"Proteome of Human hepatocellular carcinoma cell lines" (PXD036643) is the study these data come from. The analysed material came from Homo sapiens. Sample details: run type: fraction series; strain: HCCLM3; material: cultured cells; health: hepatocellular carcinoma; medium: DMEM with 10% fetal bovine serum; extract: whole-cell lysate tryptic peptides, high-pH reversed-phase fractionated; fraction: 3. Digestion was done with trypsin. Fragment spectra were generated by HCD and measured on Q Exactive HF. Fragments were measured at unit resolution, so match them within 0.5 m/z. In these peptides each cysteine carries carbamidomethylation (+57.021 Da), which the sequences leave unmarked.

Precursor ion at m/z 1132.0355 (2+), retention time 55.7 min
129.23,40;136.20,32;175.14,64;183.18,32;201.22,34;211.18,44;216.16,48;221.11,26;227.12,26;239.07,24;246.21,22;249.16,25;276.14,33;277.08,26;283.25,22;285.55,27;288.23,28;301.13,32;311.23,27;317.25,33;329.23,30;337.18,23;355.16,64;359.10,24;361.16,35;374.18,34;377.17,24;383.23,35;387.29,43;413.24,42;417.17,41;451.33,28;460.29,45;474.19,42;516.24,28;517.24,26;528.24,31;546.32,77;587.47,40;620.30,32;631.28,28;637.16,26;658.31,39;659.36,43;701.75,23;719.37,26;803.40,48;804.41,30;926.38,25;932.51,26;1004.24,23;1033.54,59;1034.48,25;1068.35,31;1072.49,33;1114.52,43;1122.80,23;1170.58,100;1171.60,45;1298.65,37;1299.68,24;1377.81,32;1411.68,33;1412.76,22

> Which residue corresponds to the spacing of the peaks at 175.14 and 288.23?
The interval measures 113.09 and matches leucine or isoleucine (L/I), residue mass 113.08.

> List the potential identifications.
GASLFTCDLQHTETGEEVLR - firm, 99%

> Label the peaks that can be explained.
mz,ion
1170.58,y10
175.14,y1
1033.54,y9
803.40,y7
216.16,b3
1171.60,y10 13C
387.29,y3
129.23,b2
1298.65,y11
1411.68,y12
1068.35,y18 2+
804.41,y7 13C
329.23,b4
288.23,y2
516.24,y4
311.23,b4-H2O
719.37,b7-H2O
932.51,y8
1034.48,y9 13C
1299.68,y11 13C
1412.76,y12 13C

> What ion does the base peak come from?
m/z 1170.58, ion y10, the last 10 residues (HTETGEEVLR), charge 1+.

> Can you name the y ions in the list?
y1, y2, y3, y4, y7, y8, y9, y10, y11, y12 and y18.

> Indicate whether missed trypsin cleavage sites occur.
No.

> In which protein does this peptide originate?
Vam6/Vps39-like protein (VPS39, Q96JC1), residues 116 to 135.